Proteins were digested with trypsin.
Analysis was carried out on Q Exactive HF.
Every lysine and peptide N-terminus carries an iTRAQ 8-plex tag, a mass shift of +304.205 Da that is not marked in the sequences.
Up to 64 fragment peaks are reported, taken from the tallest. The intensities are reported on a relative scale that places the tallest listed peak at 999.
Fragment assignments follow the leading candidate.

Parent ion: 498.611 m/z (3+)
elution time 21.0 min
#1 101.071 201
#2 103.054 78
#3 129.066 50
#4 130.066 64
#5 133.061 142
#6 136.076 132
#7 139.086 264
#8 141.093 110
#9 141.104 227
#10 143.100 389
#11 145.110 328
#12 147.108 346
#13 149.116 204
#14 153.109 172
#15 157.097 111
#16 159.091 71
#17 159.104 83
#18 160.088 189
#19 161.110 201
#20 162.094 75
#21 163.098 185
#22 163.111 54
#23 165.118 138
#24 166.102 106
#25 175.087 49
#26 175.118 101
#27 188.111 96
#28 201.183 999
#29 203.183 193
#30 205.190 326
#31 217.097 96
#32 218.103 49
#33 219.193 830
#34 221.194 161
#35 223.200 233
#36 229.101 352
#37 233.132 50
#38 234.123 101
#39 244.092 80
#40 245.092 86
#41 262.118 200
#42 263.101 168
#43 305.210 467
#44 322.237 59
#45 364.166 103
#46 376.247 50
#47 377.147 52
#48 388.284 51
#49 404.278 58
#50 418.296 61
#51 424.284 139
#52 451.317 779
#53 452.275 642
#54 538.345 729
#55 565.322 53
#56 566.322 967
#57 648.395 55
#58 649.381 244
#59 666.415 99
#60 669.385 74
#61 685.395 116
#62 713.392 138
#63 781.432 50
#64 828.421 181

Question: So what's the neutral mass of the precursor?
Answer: 1492.811 Da, where the mass equals 3 times (m/z − 1.00728).

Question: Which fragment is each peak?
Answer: 566.322 b2, 451.317 y1, 538.345 y2, 452.275 b1, 305.210 intact tag, 649.381 y3-NH3, 101.071 imm(Q), 828.421 b4, 424.284 a1, 713.392 b3, 685.395 a3, 666.415 y3, 648.395 y3-H2O, 377.147 internal NFD, 781.432 y4

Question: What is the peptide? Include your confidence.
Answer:
1. FNFDQSK [very strong]

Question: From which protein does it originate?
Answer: Dipeptidyl peptidase 3 (A0A3Q1GZF7), residues 533 to 539 (other genes whose proteins hold it: 2).

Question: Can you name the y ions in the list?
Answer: y1, y2, y3 and y4.

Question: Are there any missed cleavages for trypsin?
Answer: Missed cleavages: none.

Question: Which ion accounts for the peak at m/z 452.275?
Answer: At m/z 452.275: b1, corresponding to the first residue (F), charge 1+.